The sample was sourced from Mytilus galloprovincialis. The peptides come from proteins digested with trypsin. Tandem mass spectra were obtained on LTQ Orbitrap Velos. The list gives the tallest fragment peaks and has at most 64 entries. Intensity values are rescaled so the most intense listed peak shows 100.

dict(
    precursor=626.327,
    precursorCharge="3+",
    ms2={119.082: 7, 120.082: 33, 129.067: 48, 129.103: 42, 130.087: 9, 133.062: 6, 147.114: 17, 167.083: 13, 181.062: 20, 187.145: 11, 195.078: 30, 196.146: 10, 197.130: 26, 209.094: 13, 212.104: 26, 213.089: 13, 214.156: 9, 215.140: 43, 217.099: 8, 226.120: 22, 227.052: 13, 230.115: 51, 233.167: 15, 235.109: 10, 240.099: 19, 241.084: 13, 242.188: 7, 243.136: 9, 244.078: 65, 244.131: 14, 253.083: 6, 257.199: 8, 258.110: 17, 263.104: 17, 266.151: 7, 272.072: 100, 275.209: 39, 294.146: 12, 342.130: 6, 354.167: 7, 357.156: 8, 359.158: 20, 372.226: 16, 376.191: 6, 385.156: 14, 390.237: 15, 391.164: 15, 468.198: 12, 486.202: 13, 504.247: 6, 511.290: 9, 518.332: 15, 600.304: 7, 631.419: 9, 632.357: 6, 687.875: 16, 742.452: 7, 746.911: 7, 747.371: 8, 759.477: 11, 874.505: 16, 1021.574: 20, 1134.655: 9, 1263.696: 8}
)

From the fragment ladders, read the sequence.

The precursor has m/z 626.327 and charge 3+, which gives a neutral mass of 1875.959 Da.

From a start of water plus a proton (19.018), the y ions read from the C-terminal end:
y1 147.114: +128.096 = K
y2 275.209: +128.095 = K
y3 390.237: +115.028 = D
y4 518.332: +128.095 = K
y5 631.419: +113.087 = L/I
y6 759.477: +128.058 = Q
y7 874.505: +115.028 = D
y8 1021.574: +147.069 = F
y9 1134.655: +113.081 = L/I
y10 1263.696: +129.041 = E
End of the y ladder to MH+: 613.27 = residues not identified by this step

From a start of one proton (1.007), the b ions read from the N-terminal end:
b 272.072: +271.065 = residues not identified by this step
b 385.156: +113.084 = L/I
b 486.202: +101.046 = T

Between the cleavages of b 486.202 and y 1263.696, by the precursor mass: 128.08 = Q

What the steps support is [271.065 Da]LTQELFDQLKDKK; they leave the rest open. Read L as L or I.

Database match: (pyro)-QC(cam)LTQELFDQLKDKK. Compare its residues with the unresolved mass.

Gap 271.065 -> (pyro)-QC(cam) (271.063)
Peptide mass: 1875.940 Da (calculated).

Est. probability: 99%
Annotation: 272.072 b2 | 244.078 a2 | 230.115 int TQ | 215.140 int LT | 129.103 y1-18 | 275.209 y2 | 120.082 Imm-F | 212.104 int TQ-18 | 197.130 int LT-18 | 1021.574 y8 | 359.158 int TQE | 240.099 int QE-18 | 258.110 int QE | 147.114 y1 | 263.104 int FD | 687.875 y11-17(2+) | 874.505 y7 | 372.226 y3-18 | 390.237 y3 | 391.164 int FDQ | 518.332 y4 | 244.131 int KD | 385.156 b3 | 486.202 b4 | 468.198 b4-18 | 759.477 y6 | 187.145 int LT-28 | 235.109 int FD-28 | 631.419 y5 | 243.136 int EL | 1134.655 y9 | 130.087 y1-17 | 511.290 y8(2+) | 1263.696 y10 | 257.199 y2-18 | 746.911 y12(2+) | 742.452 y6-17 | 242.188 int LK | 504.247 int LFDQ | 632.357 y10(2+) | 376.191 int LFD